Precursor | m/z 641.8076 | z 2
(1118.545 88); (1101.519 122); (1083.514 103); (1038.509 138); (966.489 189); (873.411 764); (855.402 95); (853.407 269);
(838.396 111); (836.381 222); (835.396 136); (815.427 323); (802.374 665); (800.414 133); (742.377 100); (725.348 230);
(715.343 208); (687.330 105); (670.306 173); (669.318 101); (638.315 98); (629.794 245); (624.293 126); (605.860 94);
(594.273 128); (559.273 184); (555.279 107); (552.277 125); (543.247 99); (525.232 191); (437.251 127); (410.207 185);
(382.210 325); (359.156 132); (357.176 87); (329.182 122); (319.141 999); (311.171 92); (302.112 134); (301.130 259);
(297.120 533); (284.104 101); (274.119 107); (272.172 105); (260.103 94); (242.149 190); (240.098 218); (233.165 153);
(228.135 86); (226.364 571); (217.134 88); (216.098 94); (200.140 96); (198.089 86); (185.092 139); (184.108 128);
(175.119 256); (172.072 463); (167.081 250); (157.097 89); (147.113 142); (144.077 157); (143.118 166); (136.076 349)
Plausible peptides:
1. [Gln->pyro-Glu]-QQGLASYDYVR [very high]
PTMs: cyclisation to pyroglutamate on the N-terminus | Chemical formula: C57H83N15O19 | Precursor error: +1.3 ppm | Matched intensity: 33% | Cleavages seen: 8 of 10
Fragment ions: imm Y at 136.08, y1 at 175.12, b2 at 240.10, internal GLA at 242.15, b3 at 297.12, internal GLAS at 329.18, a4 at 382.21, b4 at 410.21, y3 at 437.25, y4 at 552.28, y5 at 715.34, y6 at 802.37, y7-H2O at 855.40, y7 at 873.41

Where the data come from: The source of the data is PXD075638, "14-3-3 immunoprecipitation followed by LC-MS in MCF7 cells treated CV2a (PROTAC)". Species: Homo sapiens. Experimental condition: strain: MCF7; material: cells; extract: pan-14-3-3 immunoprecipitation. Digest: trypsin. Instrument used: Orbitrap Exploris 480. Fragmentation used: HCD.